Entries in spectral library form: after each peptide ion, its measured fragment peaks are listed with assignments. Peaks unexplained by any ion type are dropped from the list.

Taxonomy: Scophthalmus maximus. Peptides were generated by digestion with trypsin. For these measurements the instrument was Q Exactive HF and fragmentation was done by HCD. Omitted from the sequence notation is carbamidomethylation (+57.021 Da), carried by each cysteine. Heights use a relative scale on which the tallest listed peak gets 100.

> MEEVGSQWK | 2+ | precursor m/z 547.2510
129.102=12% y1-H2O+; 130.087=5% y1-NH3+; 145.062=2% GS internal;
147.113=12% y1+; 159.093=4% Imm-W; 198.085=3% SQ-H2O internal;
201.124=6% EV-CO internal; 216.098=16% SQ internal; 229.119=2% EV internal;
231.097=3% EE-CO internal; 233.096=94% a2+; 241.082=5% EE-H2O internal;
243.081=3% b2-H2O+; 255.109=3% GSQ-H2O internal; 259.094=9% EE internal;
261.090=81% b2+; 273.119=6% GSQ internal; 333.192=26% y2+;
358.162=3% EEV internal; 372.125=3% b3-H2O+; 372.187=5% VGSQ internal;
390.133=43% b3+; 459.202=4% GSQW internal; 461.255=4% y3+;
530.271=3% y4-H2O+; 538.741=2% prec-NH3++; 587.297=5% y5-H2O+;
605.304=87% y5+; 686.365=3% y6-H2O+; 704.372=62% y6+;
815.407=24% y7-H2O+; 833.414=100% y7+; 944.448=13% y8-H2O+;
962.459=50% y8+
Estimated confidence: firm